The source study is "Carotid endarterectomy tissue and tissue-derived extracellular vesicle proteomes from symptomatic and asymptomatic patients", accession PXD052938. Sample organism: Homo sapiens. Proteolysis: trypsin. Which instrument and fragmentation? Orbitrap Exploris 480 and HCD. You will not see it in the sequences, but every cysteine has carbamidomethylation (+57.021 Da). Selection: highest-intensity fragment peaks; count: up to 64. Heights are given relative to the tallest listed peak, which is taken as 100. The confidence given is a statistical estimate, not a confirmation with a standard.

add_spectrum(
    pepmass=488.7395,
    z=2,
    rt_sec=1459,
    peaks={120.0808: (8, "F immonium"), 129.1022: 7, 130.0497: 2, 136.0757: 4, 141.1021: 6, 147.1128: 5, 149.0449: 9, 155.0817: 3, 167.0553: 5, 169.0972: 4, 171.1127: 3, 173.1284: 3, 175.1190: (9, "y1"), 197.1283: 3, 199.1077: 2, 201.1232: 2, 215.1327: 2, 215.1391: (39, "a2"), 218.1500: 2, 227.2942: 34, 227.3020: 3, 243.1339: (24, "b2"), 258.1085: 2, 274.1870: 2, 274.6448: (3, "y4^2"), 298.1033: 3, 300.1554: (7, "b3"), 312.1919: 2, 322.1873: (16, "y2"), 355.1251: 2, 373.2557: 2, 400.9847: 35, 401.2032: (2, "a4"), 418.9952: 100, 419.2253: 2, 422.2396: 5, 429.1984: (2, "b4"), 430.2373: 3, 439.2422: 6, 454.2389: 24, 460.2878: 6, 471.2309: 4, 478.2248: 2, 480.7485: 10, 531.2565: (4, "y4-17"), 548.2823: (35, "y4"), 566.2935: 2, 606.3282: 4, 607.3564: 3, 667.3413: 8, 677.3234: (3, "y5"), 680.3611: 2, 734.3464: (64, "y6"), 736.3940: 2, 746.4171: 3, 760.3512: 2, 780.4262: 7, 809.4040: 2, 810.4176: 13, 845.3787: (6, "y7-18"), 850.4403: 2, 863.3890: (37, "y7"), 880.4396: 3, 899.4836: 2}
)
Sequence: IEGEPEFR, probability 99%
Elemental formula: C43H65N11O15
Matched intensity: 42%
Backbone bonds with an ion: 6 of 7
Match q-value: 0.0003
From protein: Periostin (POSTN, Q15063)
Residues: 705-712
Protein's organism: Homo sapiens
Observed mass: 975.464 Da
Order not shown by the fragments: P5-E6